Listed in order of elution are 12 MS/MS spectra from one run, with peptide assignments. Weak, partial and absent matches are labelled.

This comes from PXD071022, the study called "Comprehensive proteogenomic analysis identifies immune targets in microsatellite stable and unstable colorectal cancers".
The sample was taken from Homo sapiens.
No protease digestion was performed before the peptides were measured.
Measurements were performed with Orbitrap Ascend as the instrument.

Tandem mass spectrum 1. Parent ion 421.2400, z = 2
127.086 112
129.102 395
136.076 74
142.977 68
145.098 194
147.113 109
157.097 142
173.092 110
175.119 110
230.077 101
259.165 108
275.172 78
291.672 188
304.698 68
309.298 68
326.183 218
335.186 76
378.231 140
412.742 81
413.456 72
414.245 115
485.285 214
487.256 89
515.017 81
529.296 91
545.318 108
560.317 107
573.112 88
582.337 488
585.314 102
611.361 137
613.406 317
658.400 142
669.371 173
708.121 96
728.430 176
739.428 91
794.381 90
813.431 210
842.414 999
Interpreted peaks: none
Call: unknown

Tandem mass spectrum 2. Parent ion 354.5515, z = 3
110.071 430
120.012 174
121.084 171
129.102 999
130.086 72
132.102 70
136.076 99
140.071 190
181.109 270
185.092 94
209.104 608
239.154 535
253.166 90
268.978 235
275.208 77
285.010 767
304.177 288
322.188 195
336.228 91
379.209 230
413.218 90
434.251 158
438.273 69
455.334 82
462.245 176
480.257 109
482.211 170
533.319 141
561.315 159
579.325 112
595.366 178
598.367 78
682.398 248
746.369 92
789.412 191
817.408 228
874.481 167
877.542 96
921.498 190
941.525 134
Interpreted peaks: none
Call: unassigned

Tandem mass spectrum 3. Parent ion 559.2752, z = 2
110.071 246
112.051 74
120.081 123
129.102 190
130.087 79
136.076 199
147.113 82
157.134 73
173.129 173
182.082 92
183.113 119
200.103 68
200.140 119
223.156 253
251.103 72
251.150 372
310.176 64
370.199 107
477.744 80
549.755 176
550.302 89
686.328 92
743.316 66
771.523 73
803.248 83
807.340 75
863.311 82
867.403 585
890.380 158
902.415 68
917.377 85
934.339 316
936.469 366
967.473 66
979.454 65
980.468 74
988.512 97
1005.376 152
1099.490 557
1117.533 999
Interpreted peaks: none
Call: not identified

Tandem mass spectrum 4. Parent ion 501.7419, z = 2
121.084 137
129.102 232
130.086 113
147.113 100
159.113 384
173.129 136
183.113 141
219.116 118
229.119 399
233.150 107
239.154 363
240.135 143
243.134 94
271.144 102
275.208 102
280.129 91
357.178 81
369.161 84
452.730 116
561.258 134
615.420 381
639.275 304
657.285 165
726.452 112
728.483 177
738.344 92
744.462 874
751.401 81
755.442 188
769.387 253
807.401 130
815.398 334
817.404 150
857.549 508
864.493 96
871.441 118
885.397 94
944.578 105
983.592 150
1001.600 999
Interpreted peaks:
m/z 229.119: y2-H2O
m/z 639.275: b7-H2O
m/z 657.285: b7
m/z 738.344: b8-H2O
m/z 885.397: b9
Call: SPDAGQTVEV (0.60) / LDQGQDVEV (0.05) / something else (0.35)
More than one peptide fits the precursor and some of the fragments.
Further peaks fit a co-eluting peptide: GSIEINIKK (2+, m/z 501.30): y1 147.113, y2 275.208, y5 615.420, y6 744.462, y7 857.549, y8 944.578

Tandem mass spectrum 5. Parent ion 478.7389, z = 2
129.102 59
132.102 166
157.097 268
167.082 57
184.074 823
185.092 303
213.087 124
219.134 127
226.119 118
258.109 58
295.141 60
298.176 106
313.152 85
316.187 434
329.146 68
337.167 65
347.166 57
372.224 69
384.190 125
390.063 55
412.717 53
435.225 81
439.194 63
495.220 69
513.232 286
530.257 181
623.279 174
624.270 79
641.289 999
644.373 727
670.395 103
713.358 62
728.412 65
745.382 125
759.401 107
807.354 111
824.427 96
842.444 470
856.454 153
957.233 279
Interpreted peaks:
m/z 132.102: y1
m/z 157.097: a2
m/z 167.082: b2-H2O
m/z 185.092: b2
m/z 219.134: y2
m/z 226.119: internal-PQ
m/z 258.109: internal-EQ
m/z 295.141: b3-H2O
m/z 298.176: y3-H2O
m/z 313.152: b3
m/z 316.187: y3
m/z 329.146: internal-QAE
m/z 384.190: b4
m/z 495.220: b5-H2O
m/z 513.232: b5
m/z 623.279: b6-H2O
m/z 641.289: b6
Call: SPQAEQPSL (0.99)
Formula: C40H65N11O16 | Intensity explained: 47% | Protein's organism: Homo sapiens

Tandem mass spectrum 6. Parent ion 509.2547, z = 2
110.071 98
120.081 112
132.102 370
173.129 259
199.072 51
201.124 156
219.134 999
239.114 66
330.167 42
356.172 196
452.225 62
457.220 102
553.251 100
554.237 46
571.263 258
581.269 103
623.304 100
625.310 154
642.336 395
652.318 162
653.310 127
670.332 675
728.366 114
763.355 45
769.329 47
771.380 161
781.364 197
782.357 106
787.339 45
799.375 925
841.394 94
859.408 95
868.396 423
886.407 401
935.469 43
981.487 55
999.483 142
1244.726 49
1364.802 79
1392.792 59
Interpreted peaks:
m/z 110.071: immonium H
m/z 120.081: immonium F
m/z 132.102: y1
m/z 201.124: y2-H2O
m/z 219.134: y2
m/z 239.114: internal-HT
m/z 330.167: y3-H2O
m/z 356.172: b3
m/z 452.225: internal-HTNV
m/z 457.220: b4
m/z 553.251: b5-H2O
m/z 554.237: b5-NH3
m/z 571.263: b5
m/z 642.336: a6
m/z 652.318: b6-H2O
m/z 653.310: b6-NH3
m/z 670.332: b6
m/z 771.380: a7
m/z 781.364: b7-H2O
m/z 799.375: b7
m/z 868.396: b8-H2O
m/z 886.407: b8
Call: FAHTNVESL (0.98)
Formula: C45H68N12O15 | Intensity explained: 79% | Protein's organism: Homo sapiens

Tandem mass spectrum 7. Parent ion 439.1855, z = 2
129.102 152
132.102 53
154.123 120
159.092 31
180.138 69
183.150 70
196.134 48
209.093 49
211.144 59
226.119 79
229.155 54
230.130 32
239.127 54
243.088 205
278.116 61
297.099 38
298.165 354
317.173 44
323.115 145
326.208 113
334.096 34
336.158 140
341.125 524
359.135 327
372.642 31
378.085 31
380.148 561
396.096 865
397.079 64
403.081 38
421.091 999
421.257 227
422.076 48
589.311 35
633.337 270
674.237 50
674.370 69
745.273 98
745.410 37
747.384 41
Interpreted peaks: none
Call: unknown

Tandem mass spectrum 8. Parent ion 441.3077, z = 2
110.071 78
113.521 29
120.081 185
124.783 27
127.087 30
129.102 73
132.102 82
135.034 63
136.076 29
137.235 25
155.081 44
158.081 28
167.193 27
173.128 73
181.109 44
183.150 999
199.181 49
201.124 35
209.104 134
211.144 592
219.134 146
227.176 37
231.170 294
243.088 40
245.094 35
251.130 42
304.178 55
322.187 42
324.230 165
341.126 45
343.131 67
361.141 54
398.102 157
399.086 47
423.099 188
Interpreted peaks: none
Call: no reliable match

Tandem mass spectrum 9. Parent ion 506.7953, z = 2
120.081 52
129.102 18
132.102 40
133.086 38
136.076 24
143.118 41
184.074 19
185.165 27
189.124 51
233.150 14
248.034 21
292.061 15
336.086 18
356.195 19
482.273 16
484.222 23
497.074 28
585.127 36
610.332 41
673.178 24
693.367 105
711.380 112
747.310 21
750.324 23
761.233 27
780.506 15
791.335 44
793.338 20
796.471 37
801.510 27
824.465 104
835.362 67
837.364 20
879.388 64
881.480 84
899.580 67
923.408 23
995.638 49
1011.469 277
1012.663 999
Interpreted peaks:
m/z 132.102: y1
m/z 189.124: y2
m/z 356.195: b6^2
m/z 482.273: b4
m/z 610.332: b5
m/z 693.367: b6-H2O
m/z 711.380: b6
m/z 796.471: a7
m/z 824.465: b7
m/z 881.480: b8
Call: RPDLQTLGL (0.90)
Formula: C44H77N13O14 | Intensity explained: 22% | Protein's organism: Homo sapiens

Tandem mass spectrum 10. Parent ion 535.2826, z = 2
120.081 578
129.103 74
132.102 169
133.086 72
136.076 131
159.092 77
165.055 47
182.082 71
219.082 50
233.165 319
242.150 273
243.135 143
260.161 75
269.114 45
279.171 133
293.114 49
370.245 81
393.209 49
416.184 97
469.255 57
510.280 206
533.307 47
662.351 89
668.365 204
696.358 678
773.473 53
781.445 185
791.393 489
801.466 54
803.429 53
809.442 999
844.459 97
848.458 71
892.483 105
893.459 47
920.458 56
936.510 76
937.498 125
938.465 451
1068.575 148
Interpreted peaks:
m/z 120.081: immonium F
m/z 132.102: y1
m/z 136.076: immonium Y
m/z 279.171: y2
m/z 370.245: b3
m/z 533.307: b4
m/z 662.351: b5
m/z 791.393: b6
m/z 920.458: b7-H2O
m/z 938.465: b7
Call: KQIYEEFI (0.85) / something else (0.15)
Formula: C51H76N10O15 | Intensity explained: 33% | Protein's organism: Homo sapiens

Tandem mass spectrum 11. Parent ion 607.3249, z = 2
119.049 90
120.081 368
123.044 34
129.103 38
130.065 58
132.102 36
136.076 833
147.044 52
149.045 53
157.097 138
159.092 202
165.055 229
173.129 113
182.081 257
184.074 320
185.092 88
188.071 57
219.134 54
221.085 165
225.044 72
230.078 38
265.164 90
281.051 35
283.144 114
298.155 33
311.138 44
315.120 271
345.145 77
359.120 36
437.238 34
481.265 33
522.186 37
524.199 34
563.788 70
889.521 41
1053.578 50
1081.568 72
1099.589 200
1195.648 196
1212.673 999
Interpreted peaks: none
Call: unassigned

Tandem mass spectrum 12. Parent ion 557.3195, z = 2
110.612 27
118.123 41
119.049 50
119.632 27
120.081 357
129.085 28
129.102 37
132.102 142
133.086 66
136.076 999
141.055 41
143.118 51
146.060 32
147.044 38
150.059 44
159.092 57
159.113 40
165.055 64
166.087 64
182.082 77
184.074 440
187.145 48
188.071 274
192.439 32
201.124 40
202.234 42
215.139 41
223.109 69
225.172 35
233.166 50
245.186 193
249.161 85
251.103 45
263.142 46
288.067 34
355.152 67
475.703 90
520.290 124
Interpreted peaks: none
Call: none found